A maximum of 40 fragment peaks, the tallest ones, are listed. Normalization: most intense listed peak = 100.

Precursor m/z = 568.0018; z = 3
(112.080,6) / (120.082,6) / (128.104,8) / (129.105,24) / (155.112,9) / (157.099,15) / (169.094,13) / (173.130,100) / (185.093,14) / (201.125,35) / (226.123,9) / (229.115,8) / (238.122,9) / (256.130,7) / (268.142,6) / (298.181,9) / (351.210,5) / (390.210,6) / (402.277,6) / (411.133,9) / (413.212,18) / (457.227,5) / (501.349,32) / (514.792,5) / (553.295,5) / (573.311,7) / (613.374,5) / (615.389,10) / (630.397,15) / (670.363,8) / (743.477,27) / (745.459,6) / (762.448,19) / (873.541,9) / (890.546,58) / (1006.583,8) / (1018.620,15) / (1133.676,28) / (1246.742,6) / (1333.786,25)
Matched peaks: a2 (173.130) | y7 (890.546) | b2 (201.125) | y4 (501.349) | y9 (1133.676) | y6 (743.477) | y11 (1333.786) | y5 (630.397) | int(PS) (185.093) | int(APS) (256.130) | y10 (1246.742) | Imm-F (120.082) | y3 (402.277) | y5-17 (613.374) | b4-18 (351.210)
Best match: TVAPSLDKFLEVVRK
Conf.: firm, 99%
Mods: none
Elemental formula: C78H132N20O22
Theoretical neutral mass: 1700.9825 Da
Precursor mass error: +0.6 ppm
Explained intensity: 60%
Bond coverage: 9 of 14
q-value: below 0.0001
Precursor neutral mass: 1700.984 Da
Residues whose order the peaks leave open: T1-V2, A3-P4, D7-K8, V13-K15

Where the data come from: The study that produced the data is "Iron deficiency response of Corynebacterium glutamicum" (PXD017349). Source organism: Corynebacterium glutamicum ATCC 13032. Recorded for this sample: strain: ATCC 13032; genotype: wild type; material: cells; medium: glucose minimal medium; time: late exponential phase; treatment: regular iron; dose: 36 µM iron. Digest: trypsin. Spectra were acquired on TripleTOF 6600.